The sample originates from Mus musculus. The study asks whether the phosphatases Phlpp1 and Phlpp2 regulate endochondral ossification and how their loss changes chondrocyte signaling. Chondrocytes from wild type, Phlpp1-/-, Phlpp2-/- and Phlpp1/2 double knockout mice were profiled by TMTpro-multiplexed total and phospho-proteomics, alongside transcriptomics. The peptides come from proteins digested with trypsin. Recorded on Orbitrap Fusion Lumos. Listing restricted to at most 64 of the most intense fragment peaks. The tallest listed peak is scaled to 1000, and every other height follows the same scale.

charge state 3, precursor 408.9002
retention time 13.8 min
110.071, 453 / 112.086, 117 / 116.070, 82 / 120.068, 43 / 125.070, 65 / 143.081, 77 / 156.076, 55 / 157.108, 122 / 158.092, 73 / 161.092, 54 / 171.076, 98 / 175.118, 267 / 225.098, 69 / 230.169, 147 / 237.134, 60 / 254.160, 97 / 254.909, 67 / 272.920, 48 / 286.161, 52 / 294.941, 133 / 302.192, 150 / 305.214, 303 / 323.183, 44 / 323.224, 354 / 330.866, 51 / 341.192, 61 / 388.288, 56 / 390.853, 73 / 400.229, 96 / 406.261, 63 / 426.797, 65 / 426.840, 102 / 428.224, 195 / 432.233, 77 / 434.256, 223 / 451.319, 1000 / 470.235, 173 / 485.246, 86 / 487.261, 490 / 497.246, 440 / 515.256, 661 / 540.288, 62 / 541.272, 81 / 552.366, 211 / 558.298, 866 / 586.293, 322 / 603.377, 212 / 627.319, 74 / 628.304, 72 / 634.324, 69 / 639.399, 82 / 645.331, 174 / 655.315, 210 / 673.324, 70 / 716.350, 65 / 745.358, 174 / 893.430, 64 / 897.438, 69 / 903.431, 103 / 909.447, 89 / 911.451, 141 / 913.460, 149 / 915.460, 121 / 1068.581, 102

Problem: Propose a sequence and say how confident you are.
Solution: RPSSSASTK(+304.21) (0.99)

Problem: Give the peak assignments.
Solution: 451.319 (y(1)); 558.298 (a(6)); 515.256 (b(5)); 487.261 (a(5)); 497.246 (b(5)-H2O); 586.293 (b(6)); 305.214 (intact tag); 552.366 (y(2)); 655.315 (b(7)-H2O); 428.224 (b(4)); 645.331 (a(7)); 112.086 (imm(R-NH3)); 1068.581 (y(8)); 254.160 (b(2)); 400.229 (a(4)); 639.399 (y(3)); 673.324 (b(7)); 341.192 (b(3)); 237.134 (b(2)-NH3); 323.183 (b(3)-H2O)

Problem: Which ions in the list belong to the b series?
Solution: b2, b3, b4, b5, b6 and b7.

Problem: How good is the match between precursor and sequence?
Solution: m/z (calc) = 408.9004; error = -0.6 ppm.

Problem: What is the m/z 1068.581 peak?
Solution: mz=1068.581; ion=y(8); description=the last 8 residues (PSSSASTK), charge 1+

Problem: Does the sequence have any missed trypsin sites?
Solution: No.